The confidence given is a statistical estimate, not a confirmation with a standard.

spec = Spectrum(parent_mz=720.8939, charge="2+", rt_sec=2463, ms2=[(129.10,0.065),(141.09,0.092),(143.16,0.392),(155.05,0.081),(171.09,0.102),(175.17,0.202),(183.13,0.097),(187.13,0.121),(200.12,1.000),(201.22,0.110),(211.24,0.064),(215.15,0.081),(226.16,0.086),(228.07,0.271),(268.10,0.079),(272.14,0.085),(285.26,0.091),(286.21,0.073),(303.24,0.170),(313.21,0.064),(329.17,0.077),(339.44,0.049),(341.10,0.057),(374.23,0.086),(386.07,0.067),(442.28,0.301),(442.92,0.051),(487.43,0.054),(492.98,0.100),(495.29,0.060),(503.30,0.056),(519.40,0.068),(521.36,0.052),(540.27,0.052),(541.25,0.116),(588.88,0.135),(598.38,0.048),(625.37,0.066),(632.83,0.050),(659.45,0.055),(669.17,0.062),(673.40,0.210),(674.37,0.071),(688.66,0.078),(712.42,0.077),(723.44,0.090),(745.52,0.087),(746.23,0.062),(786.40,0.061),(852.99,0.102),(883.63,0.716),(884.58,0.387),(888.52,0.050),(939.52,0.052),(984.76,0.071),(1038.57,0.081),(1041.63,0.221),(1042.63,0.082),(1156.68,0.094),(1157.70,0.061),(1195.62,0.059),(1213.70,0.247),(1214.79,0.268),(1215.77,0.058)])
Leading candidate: NIGDGTPLGLEAKR
Posterior probability: 0.99
Elemental formula: C61H105N19O21 | Calculated monoisotopic mass: 1439.7732 Da | Matched intensity: 59% | Bonds covered: 11 of 13 | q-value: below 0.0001 | Protein: Adenylate kinase (adk, A0QSH8) | Location: 38-51 | Protein's organism: Mycolicibacterium smegmatis | Order not fixed by the main ion series: N1-I2, G9-L10
Labelled peaks: y1 at 175.17, a2 at 200.12, b2-NH3 at 211.24, b2 at 228.07, b3-NH3 at 268.10, b3 or y2-H2O at 285.26, y2 at 303.24, y3 at 374.23, y8++ at 442.28, y9++ at 492.98, y4 at 503.30, y10++ at 521.36, b6-H2O at 540.27, b6-NH3 at 541.25, y6 at 673.40, y6 isotope at 674.37, y7 at 786.40, y8 at 883.63, y8 isotope at 884.58, y9 at 984.76, y10 at 1041.63, y10 isotope at 1042.63, y11 at 1156.68, y11 isotope at 1157.70, y12-H2O at 1195.62, y12 at 1213.70

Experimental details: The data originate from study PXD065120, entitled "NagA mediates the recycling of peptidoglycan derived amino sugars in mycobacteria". The material is from Mycolicibacterium smegmatis. Whole-cell proteomics of Mycobacterium smegmatis wild type and a nagA deletion mutant grown in 7H9 medium to mid-exponential phase. The study asks how loss of the GlcNAc-6-P deacetylase NagA changes cell wall related protein abundance. Sample conditions: material: whole cells; medium: Middlebrook 7H9; time: mid-exponential phase (OD600 0.8); genotype: wild type. Enzyme: trypsin. The spectra were recorded on Orbitrap Fusion. Fragment masses are of low resolution, good to about 0.5 m/z.